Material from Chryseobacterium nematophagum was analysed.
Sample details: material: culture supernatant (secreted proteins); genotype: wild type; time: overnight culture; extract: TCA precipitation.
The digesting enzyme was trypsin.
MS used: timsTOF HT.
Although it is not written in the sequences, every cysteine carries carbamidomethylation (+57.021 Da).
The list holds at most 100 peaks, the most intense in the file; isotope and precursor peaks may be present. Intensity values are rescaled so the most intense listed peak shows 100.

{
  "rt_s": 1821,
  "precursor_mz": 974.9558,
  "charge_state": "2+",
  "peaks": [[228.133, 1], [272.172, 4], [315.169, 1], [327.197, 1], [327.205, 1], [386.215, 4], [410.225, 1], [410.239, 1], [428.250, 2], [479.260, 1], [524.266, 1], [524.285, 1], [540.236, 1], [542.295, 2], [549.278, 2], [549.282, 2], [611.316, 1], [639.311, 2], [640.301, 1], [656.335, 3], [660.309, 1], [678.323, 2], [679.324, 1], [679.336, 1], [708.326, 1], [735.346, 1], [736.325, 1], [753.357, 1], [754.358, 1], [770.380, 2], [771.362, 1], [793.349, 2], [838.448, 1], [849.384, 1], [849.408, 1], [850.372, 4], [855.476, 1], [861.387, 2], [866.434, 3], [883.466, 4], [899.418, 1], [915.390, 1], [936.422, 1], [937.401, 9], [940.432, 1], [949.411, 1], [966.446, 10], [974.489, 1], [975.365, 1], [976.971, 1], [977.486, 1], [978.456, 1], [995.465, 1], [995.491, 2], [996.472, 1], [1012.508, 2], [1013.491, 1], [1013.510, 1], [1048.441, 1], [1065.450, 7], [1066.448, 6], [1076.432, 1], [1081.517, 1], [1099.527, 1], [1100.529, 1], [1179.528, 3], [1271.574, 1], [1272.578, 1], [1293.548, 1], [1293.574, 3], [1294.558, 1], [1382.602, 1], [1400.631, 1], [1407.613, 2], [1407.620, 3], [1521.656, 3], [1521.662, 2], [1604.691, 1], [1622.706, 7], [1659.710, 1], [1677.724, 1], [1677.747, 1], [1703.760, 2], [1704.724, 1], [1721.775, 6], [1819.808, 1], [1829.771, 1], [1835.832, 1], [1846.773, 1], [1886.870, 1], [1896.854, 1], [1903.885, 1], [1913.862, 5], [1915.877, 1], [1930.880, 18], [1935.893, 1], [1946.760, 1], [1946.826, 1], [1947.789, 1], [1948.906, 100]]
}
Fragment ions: y2 at 272.172 | y3 at 386.215 | y4 at 549.278 | y5 at 678.323 | y6 at 793.349 | y7 at 850.372 | y8 at 937.401 | y10 at 1179.528 | y11 at 1293.574 | y12 at 1407.613 | y13 at 1521.656 | y14 at 1622.706 | y15 at 1721.775 | y15++ at 861.387 | y16 at 1835.832 | b2 at 228.133 | b3 at 327.205 | b4 at 428.250 | b5 at 542.295 | b6 at 656.335 | b7 at 770.380 | b8 at 883.466 | b9 at 1012.508 | b13 at 1400.631 | b15 at 1677.747 | y5-H2O at 660.309 | y9-H2O at 1048.441 | y14-H2O at 1604.691 | y15-H2O at 1703.760 | b4-H2O at 410.239 | b5-H2O at 524.285 | b6-NH3 at 639.311 | b7-NH3 at 753.357 | b8-NH3 at 866.434 | b9-NH3 at 995.491 | p-NH3++ at 966.446 | p at 1948.906 | int(NVT) at 315.169 | y5 iso1 at 679.324 | b7-NH3 iso1 at 754.358 | b9 iso1 at 1013.510
Best candidate: INVTNNNLESGN(+0.98)EYNPR
Confidence in the match: firm
Modifications: deamidation on N12
Cleavages seen: 15 of 16
Precursor neutral mass: 1947.897 Da